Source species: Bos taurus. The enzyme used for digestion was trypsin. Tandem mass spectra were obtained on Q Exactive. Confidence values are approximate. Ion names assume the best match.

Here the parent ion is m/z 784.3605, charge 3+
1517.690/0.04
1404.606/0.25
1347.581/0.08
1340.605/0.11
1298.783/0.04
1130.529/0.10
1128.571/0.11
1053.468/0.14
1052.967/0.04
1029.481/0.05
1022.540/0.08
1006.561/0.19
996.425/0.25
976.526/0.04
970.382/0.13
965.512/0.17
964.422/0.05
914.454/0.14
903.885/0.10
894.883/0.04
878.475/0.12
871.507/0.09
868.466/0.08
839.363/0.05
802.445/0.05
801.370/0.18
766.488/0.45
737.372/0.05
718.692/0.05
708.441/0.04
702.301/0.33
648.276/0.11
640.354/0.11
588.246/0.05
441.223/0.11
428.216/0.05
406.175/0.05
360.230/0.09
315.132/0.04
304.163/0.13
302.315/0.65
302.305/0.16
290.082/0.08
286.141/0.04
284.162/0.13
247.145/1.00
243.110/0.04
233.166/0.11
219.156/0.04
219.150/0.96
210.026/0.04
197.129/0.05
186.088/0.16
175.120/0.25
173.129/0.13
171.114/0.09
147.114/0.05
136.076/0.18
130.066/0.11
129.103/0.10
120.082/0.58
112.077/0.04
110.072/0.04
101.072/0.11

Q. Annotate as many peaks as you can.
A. 175.120 = y1; 304.163 = y2; 441.223 = y3; 702.301 = y5; 801.370 = y6; 914.454 = y7; 1029.481 = y8; 1130.529 = y9; 1347.581 = y11; 1404.606 = y12; 1517.690 = y13; 839.363 = y14(2+); 903.885 = y15(2+); 996.425 = y17(2+); 1052.967 = y18(2+); 247.145 = b2; 360.230 = b3; 737.372 = y6-CH4SO; 1340.605 = y12-CH4SO; 894.883 = y15-H2O(2+); 964.422 = y17-CH4SO(2+); 219.150 = a2; 171.114 = int. IG; 186.088 = int. GQ; 290.082 = int. EC(cam); 315.132 = int. GQE; 428.216 = int. IGQE; 101.072 = immonium Q; 110.072 = immonium H; 120.082 = immonium F

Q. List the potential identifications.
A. {"VFIGQEC(cam)IGGC(cam)TDLVNM(ox)HER": "confident, 99%"}

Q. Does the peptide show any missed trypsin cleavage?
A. Zero.

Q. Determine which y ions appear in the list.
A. y1, y2, y3, y5, y6, y7, y8, y9, y11, y12, y13, y14, y15, y17 and y18.

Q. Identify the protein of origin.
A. Glutaredoxin-1 (GLRX, P10575), residues 73 to 92 (other genes whose proteins hold it: 1).

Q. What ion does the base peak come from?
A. The peak at m/z 247.145 is b2: the first 2 residues (VF), charge 1+.